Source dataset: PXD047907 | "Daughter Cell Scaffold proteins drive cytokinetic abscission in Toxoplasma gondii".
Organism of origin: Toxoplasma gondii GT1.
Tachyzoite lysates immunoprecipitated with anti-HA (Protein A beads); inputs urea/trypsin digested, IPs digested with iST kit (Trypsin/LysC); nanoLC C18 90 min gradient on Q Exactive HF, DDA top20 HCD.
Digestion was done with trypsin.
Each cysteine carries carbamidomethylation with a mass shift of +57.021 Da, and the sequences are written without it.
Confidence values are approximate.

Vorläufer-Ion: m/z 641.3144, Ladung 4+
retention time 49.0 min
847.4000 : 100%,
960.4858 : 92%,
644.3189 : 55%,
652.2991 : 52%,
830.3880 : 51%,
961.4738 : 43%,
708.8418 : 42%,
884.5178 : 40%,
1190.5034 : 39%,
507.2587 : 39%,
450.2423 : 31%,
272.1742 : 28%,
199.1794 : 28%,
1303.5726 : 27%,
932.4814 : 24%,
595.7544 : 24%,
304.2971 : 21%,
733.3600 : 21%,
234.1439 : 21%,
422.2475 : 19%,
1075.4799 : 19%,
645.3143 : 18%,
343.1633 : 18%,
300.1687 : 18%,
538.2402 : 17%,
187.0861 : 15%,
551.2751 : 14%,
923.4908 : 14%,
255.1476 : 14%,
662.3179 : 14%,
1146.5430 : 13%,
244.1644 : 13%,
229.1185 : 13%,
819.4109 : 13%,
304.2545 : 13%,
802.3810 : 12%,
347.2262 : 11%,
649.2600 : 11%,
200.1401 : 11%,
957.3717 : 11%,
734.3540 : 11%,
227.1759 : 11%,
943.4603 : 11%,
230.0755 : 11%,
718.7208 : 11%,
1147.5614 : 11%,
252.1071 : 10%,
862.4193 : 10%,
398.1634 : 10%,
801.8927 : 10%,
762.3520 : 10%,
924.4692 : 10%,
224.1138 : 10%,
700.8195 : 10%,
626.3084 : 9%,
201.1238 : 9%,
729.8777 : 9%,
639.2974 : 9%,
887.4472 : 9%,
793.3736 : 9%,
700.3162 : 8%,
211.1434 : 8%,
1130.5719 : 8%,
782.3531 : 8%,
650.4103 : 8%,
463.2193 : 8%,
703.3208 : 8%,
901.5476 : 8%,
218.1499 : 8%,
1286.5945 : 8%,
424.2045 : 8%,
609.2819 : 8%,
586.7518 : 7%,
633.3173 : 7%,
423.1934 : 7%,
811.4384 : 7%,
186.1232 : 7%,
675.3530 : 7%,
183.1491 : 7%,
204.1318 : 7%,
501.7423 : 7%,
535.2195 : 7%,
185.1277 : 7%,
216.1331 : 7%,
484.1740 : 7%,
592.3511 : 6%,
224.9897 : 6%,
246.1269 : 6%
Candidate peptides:
  VVNHPDANLWLLDNMWHCLSK 0.99
PTMs: only the fixed ones | Monoisotopic mass: 2561.2308 Da | Precursor mass error: -0.9 ppm | Bonds covered: 14 of 20 | Taxon: Toxoplasma gondii | Precursor neutral mass: 2561.228 Da
What each peak is:
b(8): 847.40
b(9): 960.49
y(5): 644.32
y(10)++: 652.30
y(6): 830.39
y(11)++: 708.84
y(9): 1190.50
y(4): 507.26
b(4): 450.24
int(LW-CO): 272.17
int(LL-CO): 199.18
y(10): 1303.57
y(9)++: 595.75
b(7): 733.36
y(2): 234.14
a(4): 422.25
y(8): 1075.48
int(LW): 300.17
y(8)++: 538.24
b(6): 662.32
int(LD): 229.12
a(8): 819.41
y(3): 347.23
int(LL): 227.18
b(9)-NH3: 943.46
int(DN): 230.08
int(NH): 252.11
int(PDAN): 398.16
y(12)++: 801.89
int(NH-CO): 224.11
y(11)-NH3++ M+1: 700.82
y(5)-H2O: 626.31
int(LS): 201.12
y(12)-NH3++: 793.37
y(11)-NH3++: 700.32
b(8)++: 424.20
y(9)-H2O++: 586.75
y(2)-H2O: 216.13
int(WHC): 484.17